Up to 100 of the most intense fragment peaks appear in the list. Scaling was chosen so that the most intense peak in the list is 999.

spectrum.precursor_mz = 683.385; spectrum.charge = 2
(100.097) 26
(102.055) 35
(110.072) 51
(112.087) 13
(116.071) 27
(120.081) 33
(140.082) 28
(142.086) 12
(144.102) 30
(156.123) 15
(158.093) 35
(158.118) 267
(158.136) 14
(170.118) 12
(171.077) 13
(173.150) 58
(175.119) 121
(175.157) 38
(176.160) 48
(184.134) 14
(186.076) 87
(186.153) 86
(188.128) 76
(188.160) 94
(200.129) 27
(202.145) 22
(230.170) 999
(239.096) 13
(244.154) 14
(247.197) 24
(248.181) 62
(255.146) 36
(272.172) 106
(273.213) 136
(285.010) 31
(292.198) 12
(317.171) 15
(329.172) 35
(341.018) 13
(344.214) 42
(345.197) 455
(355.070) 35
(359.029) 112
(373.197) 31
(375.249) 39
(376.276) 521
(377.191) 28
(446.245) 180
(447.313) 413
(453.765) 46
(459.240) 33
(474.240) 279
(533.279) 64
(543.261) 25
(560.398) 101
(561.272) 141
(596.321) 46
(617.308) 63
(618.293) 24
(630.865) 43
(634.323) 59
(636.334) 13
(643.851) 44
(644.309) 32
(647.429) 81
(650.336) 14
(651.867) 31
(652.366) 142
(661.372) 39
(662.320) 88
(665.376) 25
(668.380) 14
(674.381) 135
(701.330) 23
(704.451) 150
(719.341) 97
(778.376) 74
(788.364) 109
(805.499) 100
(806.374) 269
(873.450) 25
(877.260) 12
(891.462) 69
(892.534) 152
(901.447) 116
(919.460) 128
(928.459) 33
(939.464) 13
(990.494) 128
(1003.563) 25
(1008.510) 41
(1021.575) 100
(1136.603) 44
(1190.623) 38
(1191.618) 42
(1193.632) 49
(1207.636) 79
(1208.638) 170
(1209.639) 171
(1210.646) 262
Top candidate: [TMT6plex]-DESTGSIAK[TMT6plex]
How sure: 0.99
Runners-up: n/a
Calculated monoisotopic mass: 1364.7553 Da | Explained intensity: 59% | Cleavages seen: 8 of 8 | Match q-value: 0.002 | Termini: one end was not made by the enzyme | Order not shown by the fragments: none
Explained peaks:
  102.055 imm. E
  230.170 intact tag
  344.214 y5-NH3++
  345.197 b1
  376.276 y1
  446.245 a2
  447.313 y2
  474.240 b2
  533.279 a3
  543.261 b3-H2O
  560.398 y3
  561.272 b3
  634.323 a4
  644.309 b4-H2O
  647.429 y4
  662.320 b4
  674.381 p-H2O++
  701.330 b5-H2O
  704.451 y5
  719.341 b5
  778.376 a6
  788.364 b6-H2O
  805.499 y6
  806.374 b6
  891.462 a7
  892.534 y7
  901.447 b7-H2O
  919.460 b7
  990.494 b8
  1003.563 y8-H2O
  1021.575 y8

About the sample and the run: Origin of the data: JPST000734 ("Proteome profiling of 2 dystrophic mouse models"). The sample originates from Mus musculus. Experimental condition: strain: C57BL/6 background; material: tibialis anterior muscle; health: mixed: healthy and Duchenne muscular dystrophy models; time: 16 weeks of age; multiplexed genotypes: wild type, mdx, mdx52 (3 mice each); fraction: IEF fraction 31. The proteins were cleaved with trypsin. Acquired on Q Exactive with HCD.